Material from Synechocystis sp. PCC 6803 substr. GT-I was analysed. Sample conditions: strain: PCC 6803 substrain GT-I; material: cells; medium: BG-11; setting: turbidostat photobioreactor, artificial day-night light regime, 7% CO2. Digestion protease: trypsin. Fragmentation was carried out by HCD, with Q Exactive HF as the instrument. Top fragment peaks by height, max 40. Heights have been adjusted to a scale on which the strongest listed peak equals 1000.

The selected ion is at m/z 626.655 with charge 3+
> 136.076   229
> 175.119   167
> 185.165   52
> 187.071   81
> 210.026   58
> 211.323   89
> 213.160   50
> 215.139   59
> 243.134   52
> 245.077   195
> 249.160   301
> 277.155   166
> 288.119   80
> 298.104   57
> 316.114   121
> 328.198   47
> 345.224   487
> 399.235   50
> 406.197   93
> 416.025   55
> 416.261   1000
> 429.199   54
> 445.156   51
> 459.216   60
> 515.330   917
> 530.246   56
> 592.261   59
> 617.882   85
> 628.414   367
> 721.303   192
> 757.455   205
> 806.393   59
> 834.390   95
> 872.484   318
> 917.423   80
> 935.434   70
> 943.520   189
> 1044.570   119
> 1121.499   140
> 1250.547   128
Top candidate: YLEGEELTADELVAGLR
Reliability: 99%
Also possible: -
PTMs: none | Elemental formula: C82H132N20O30 | Theoretical neutral mass: 1876.9418 Da | Share of listed intensity explained: 94% | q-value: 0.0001 | From protein: Elongation factor G 2 (fusB, P74228) | Protein positions: 229-245 | Species: Synechocystis sp. | Precursor neutral mass: 1876.943 Da | Order not shown by the fragments: Y1-L2, G4-E5, G15-L16
Peak assignments: imm(Y) 136.076, y1 175.119, int LV-CO 185.165, int EG 187.071, int LV 213.160, int LT 215.139, int LE 243.134, int DE 245.077, a2 249.160, b2 277.155, int TAD 288.119, int EGE-H2O 298.104, int EGE 316.114, y3-NH3 328.198, y3 345.224, y4-NH3 399.235, b3 406.197, y4 416.261, int LEGE 429.199, int EGEE 445.156, y5 515.330, b5 592.261, y6 628.414, b6 721.303, y7 757.455, a7 806.393, b7 834.390, y8 872.484, b8-H2O 917.423, b8 935.434, y9 943.520, y10 1044.570, b10 1121.499, b11 1250.547